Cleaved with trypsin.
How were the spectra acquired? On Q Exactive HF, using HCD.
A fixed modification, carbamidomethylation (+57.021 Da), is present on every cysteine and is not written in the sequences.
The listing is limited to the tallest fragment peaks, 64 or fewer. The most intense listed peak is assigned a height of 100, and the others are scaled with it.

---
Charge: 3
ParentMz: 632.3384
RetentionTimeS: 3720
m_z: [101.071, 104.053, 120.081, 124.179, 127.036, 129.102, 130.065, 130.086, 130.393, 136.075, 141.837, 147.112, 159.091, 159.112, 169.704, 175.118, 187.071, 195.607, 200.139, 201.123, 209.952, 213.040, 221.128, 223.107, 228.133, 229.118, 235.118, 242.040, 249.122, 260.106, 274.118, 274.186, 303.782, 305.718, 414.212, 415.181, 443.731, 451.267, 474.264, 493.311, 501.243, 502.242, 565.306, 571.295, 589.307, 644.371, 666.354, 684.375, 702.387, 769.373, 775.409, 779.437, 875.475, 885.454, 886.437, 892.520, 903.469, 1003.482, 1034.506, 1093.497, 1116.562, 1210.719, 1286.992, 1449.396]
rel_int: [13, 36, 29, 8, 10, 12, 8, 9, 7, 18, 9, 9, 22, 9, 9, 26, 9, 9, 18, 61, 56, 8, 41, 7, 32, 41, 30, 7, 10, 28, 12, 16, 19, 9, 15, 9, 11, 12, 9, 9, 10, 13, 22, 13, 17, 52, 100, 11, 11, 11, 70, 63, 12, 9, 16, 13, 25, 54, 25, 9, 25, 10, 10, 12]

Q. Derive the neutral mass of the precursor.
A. In daltons, 1893.993, from (m/z − 1.00728) × 3.

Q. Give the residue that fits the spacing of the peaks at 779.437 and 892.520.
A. The distance between the peaks is 113.083, which fits the residue mass of leucine or isoleucine (L/I), 113.084.

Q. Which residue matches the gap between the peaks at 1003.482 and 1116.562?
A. Gap: 113.080 | Match: leucine or isoleucine (L/I) | Residue mass: 113.084

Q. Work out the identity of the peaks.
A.
y1	175.12
y3	451.27
y4	565.31
y5	666.35
y6	779.44
y7	892.52
b2	235.12
b6	589.31
b7	702.39
b10	1003.48
b10++	502.24
b11	1116.56
b6-H2O	571.30
b7-H2O	684.38
internal IGED	415.18
imm. Y	136.08

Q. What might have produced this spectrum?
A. {"PHPVASIGEDLITNYIR": 0.99}

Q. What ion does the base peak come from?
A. m/z 666.354 is y5: the last 5 residues (TNYIR), charge 1+.

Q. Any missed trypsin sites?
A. No missed cleavages.